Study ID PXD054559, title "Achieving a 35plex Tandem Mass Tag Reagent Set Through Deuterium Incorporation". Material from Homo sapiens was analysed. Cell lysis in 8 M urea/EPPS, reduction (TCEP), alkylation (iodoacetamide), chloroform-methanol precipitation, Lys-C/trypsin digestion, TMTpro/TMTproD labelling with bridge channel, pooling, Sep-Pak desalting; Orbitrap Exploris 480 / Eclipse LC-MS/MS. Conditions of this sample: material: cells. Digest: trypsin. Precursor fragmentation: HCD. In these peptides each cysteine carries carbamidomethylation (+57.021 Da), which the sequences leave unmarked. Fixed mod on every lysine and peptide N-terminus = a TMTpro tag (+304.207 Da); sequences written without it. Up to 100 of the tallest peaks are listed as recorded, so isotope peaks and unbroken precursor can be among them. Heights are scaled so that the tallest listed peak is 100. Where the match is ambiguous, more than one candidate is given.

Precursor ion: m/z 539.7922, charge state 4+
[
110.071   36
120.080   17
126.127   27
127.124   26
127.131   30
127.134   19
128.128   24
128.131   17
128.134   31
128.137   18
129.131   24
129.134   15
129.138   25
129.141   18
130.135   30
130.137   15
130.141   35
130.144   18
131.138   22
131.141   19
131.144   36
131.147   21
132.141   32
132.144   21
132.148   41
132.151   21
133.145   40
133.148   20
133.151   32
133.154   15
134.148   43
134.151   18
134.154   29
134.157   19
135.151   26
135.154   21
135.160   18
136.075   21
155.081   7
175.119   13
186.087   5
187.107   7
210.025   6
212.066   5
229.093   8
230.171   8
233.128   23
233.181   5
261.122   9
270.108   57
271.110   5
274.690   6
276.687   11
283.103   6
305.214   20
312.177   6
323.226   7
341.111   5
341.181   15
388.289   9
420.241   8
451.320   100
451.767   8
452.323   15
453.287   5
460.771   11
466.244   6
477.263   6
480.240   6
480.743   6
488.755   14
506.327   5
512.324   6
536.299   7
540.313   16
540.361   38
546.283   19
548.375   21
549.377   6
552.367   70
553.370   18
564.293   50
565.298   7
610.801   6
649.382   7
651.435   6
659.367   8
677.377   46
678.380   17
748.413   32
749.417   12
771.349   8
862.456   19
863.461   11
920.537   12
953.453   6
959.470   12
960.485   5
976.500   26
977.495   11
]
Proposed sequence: DGSLANNPYPGDVTK (99%)
Modified residues: only the fixed ones
Calculated monoisotopic mass: 2155.1406 Da
Precursor error: -0.4 ppm
Bonds covered: 11 of 14
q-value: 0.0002
Precursor neutral mass: 2155.140 Da
Order taken from the database: P8-Y9, P10-D12
Peaks accounted for: 451.320 is y1 | 552.367 is y2 | 276.687 is y2++ | 651.435 is y3 | 920.537 is y6 | 460.771 is y6++ | 420.241 is b1 | 477.263 is b2 | 564.293 is b3 | 677.377 is b4 | 748.413 is b5 | 862.456 is b6 | 976.500 is b7 | 451.767 is y6-H2O++ | 546.283 is b3-H2O | 659.367 is b4-H2O | 959.470 is b7-NH3 | 536.299 is a3 | 649.382 is a4 | 155.081 is int PG | 186.087 is int AN | 229.093 is int NN | 233.128 is int PY-CO | 261.122 is int PY | 270.108 is int PGD | 136.075 is Y immonium | 305.214 is intact tag | 126.127 is tag reporter | 127.124 is tag reporter | 127.131 is tag reporter | 127.134 is tag reporter | 128.128 is tag reporter | 128.131 is tag reporter | 128.134 is tag reporter | 128.137 is tag reporter | 129.131 is tag reporter | 129.134 is tag reporter | 129.138 is tag reporter | 129.141 is tag reporter | 130.135 is tag reporter | 130.137 is tag reporter | 130.141 is tag reporter | 130.144 is tag reporter | 131.138 is tag reporter | 131.141 is tag reporter | 131.144 is tag reporter | 131.147 is tag reporter | 132.141 is tag reporter | 132.144 is tag reporter | 132.148 is tag reporter | 132.151 is tag reporter | 133.145 is tag reporter | 133.148 is tag reporter | 133.151 is tag reporter | 133.154 is tag reporter | 134.148 is tag reporter | 134.151 is tag reporter | 134.154 is tag reporter | 134.157 is tag reporter | 135.151 is tag reporter | 135.154 is tag reporter | 135.160 is tag reporter | 271.110 is int PGD M+1 | 452.323 is y1 M+1 | 553.370 is y2 M+1 | 565.298 is b3 M+1 | 678.380 is b4 M+1 | 749.417 is b5 M+1 | 863.461 is b6 M+1 | 977.495 is b7 M+1